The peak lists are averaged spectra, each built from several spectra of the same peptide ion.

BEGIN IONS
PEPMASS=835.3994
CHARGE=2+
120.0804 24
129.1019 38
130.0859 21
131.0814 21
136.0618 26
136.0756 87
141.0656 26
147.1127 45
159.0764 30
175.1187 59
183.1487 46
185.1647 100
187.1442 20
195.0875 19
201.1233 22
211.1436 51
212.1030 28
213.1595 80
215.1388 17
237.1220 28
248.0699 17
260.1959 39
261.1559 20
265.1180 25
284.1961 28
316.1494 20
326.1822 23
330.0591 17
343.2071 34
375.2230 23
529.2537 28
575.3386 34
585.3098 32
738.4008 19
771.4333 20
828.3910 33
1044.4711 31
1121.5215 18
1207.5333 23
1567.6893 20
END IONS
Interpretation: ASANDSGDTLYSIDIK
Reliability: good
Also possible: none
Mods: none; Theoretical neutral mass: 1668.7843 Da; Cleavages seen: 6 of 15; From protein: Cytochrome c-type protein TorC (torC, P33226); Taxon: Escherichia coli; Order not fixed by the main ion series: A1-S2, A3-L10, S12-I13
Assignments: {"129.1019": "y1-H2O", "130.0859": "y1-NH3", "131.0814": "a2", "136.0756": "immonium Y", "141.0656": "b2-H2O", "147.1127": "y1", "159.0764": "b2", "212.1030": "b3-H2O", "260.1959": "y2", "316.1494": "int(SID)", "375.2230": "y3", "575.3386": "y5", "738.4008": "y6"}

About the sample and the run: Organism of origin: Escherichia coli. Note that fragmentation was by HCD.